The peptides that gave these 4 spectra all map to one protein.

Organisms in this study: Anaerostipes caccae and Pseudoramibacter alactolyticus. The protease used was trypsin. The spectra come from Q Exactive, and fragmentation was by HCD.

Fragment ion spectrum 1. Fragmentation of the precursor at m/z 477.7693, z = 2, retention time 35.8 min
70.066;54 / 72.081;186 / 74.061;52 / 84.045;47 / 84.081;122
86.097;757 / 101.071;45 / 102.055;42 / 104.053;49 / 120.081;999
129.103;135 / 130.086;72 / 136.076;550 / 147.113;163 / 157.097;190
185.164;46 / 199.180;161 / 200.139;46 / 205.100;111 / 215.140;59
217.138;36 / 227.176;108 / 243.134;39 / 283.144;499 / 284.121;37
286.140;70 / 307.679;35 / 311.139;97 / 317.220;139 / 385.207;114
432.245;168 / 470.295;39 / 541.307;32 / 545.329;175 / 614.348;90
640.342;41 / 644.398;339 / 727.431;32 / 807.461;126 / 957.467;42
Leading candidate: FYVIDGIK (confidence 0.99)
Annotated peaks:
147.11	y1
317.22	y3
432.25	y4
545.33	y5
644.40	y6
807.46	y7
311.14	b2
129.10	y1-H2O
130.09	y1-NH3
283.14	a2
286.14	internal IDG
385.21	internal VIDG
72.08	Imm-V
84.08	Imm-K-NH3
86.10	Imm-L/I
120.08	Imm-F
136.08	Imm-Y

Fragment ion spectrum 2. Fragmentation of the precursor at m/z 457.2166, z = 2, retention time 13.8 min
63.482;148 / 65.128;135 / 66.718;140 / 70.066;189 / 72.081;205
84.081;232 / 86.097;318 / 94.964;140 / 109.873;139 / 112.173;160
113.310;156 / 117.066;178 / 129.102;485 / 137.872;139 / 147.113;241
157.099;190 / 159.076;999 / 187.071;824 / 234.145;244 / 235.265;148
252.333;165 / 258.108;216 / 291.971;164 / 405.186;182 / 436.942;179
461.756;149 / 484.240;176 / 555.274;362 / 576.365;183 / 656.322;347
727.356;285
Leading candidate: DAATASYSK (confidence 0.99)
Annotated peaks:
147.11	y1
234.15	y2
484.24	y4
555.27	y5
656.32	y6
727.36	y7
187.07	b2
258.11	b3
129.10	y1-H2O
159.08	a2
84.08	Imm-K-NH3

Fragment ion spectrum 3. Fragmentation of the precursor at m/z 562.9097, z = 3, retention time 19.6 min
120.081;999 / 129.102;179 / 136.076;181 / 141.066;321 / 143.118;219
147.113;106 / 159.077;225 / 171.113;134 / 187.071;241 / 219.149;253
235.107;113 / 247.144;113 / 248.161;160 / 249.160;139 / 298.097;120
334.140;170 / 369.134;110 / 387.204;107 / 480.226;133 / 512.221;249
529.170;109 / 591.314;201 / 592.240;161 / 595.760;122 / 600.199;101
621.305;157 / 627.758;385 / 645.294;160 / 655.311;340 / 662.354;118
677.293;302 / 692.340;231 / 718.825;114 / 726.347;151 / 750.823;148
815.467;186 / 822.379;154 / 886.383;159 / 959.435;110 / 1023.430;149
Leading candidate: ADFVAC[+57.0215]HC[+57.0215]APYM[+15.9949]TK (confidence 0.99)
Annotated peaks:
147.11	y1
248.16	y2
655.31	y5
726.35	y6
886.38	y7
1023.43	y8
512.22	y8(2+)
592.24	y9(2+)
627.76	y10(2+)
677.29	y11(2+)
750.82	y12(2+)
187.07	b2
334.14	b3
129.10	y1-H2O
591.31	y5-CH4SO
662.35	y6-CH4SO
822.38	y7-CH4SO
959.44	y8-CH4SO
480.23	y8-CH4SO(2+)
595.76	y10-CH4SO(2+)
645.29	y11-CH4SO(2+)
718.83	y12-CH4SO(2+)
159.08	a2
143.12	internal VA-CO
171.11	internal VA
219.15	internal FV-CO
247.14	internal FV
298.10	internal C[+57.0215]H
369.13	internal AC[+57.0215]H
529.17	internal AC[+57.0215]HC[+57.0215]
120.08	Imm-F
136.08	Imm-Y

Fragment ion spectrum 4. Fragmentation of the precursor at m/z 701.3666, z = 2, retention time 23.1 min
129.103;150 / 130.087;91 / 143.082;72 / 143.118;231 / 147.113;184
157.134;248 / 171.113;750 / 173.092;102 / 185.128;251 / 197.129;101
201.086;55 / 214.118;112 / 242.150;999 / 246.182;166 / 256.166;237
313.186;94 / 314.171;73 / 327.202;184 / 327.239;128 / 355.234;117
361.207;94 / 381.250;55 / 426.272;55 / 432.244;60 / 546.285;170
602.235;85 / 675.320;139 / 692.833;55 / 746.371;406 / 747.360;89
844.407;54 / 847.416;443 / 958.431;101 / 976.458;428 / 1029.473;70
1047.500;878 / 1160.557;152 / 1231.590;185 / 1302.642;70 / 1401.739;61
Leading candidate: VAALAETAENADVK (confidence 0.99)
Annotated peaks:
147.11	y1
246.18	y2
361.21	y3
432.24	y4
546.29	y5
675.32	y6
746.37	y7
847.42	y8
976.46	y9
1047.50	y10
1160.56	y11
1302.64	y13
171.11	b2
242.15	b3
355.23	b4
426.27	b5
129.10	y1-H2O
130.09	y1-NH3
958.43	y9-H2O
1029.47	y10-H2O
143.12	a2
327.24	a4
143.08	internal AA
157.13	internal AL-CO
173.09	internal TA
185.13	internal AL
201.09	internal AE
256.17	internal AAL
314.17	internal LAE
327.20	internal AALA

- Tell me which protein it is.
  Pyruvate:ferredoxin oxidoreductase (nifJ, B0MBA7, Anaerostipes caccae).

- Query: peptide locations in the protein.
  ADFVACHCAPYMTK (480-493), FYVIDGIK (536-543), DAATASYSK (580-588), VAALAETAENADVK (899-912).

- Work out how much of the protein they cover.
  Out of 1174 residues, 45; that is 4%.